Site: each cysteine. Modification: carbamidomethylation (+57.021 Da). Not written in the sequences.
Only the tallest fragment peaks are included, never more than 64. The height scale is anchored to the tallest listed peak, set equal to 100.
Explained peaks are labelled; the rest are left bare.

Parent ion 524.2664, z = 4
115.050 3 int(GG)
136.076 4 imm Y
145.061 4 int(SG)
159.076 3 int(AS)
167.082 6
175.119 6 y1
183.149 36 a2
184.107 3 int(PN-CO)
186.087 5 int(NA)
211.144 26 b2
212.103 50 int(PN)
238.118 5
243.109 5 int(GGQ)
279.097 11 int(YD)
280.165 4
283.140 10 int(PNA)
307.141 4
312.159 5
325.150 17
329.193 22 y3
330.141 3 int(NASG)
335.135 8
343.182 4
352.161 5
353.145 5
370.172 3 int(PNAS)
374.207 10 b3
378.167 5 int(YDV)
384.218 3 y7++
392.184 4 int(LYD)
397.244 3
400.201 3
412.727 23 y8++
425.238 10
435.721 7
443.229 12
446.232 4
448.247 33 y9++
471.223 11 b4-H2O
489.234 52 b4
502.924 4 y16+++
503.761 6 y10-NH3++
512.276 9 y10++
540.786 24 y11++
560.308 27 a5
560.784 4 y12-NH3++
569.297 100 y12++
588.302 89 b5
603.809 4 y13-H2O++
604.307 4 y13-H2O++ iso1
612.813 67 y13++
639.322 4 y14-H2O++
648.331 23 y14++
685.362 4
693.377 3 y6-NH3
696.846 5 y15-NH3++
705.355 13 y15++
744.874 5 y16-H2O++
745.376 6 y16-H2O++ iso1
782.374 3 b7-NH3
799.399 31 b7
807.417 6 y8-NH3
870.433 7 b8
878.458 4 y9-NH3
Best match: PLYDVPNASGGQAGGPQRPGR (99%)
Molecular formula: C89H140N30O29
Error: -1.8 ppm
Matched intensity: 88%
Cleavages seen: 15 of 20
Taxon: Homo sapiens

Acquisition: Sample source (organism): Homo sapiens. Fragmentation | HCD.